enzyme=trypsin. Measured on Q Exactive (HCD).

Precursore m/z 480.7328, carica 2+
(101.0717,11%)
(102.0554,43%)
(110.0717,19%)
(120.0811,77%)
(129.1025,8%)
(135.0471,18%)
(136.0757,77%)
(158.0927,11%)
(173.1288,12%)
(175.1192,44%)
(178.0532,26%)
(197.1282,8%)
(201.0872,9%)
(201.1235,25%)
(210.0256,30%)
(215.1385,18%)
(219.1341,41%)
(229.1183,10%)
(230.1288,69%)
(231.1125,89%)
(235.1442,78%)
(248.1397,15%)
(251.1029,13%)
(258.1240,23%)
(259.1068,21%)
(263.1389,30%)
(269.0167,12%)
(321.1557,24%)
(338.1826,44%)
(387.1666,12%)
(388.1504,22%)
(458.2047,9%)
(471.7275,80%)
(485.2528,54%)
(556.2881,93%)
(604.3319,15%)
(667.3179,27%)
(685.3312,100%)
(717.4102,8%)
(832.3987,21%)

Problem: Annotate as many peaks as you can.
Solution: 175.12 y1+; 338.18 y2+; 485.25 y3+; 556.29 y4+; 685.33 y5+; 832.40 y6+; 158.09 y1-NH3+; 321.16 y2-NH3+; 667.32 y5-H2O+; 258.12 b2-H2O+; 259.11 b2-NH3+; 387.17 b3-H2O+; 388.15 b3-NH3+; 458.20 b4-H2O+; 101.07 a1+; 248.14 a2+; 471.73 parent-H2O++; 201.09 EA internal; 102.06 imm(E); 120.08 imm(F); 136.08 imm(Y)

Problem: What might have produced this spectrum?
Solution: QFEAFYR, probability 99%